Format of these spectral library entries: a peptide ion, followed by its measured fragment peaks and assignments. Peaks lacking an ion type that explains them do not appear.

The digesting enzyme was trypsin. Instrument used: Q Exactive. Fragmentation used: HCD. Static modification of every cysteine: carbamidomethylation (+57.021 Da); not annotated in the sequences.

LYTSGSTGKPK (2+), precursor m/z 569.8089
86.098 33 imm L/I
129.102 14 y_1-H2O
136.076 50 imm Y
147.113 4 y_1
161.092 3 internal-TS-CO
171.076 3 internal-TS-H2O
186.124 7 internal-GK
189.087 4 internal-TS
226.155 4 y_2-H2O
237.123 3 internal-YT-CO
244.165 18 y_2
249.160 100 a_2
265.119 6 internal-YT
277.154 39 b_2
283.176 4 internal-GKP
287.171 4 internal-TGK
360.192 3 b_3-H2O
372.258 2 y_3
378.203 10 b_3
422.729 9 y_9-H2O(2+)
429.279 4 y_4
431.735 19 y_9(2+)
504.261 13 y_10-H2O(2+)
513.267 13 y_10(2+)
530.333 4 y_5
617.361 6 y_6
674.383 21 y_7
761.414 32 y_8
844.454 4 y_9-H2O
1025.524 8 y_10
Est. probability: 99%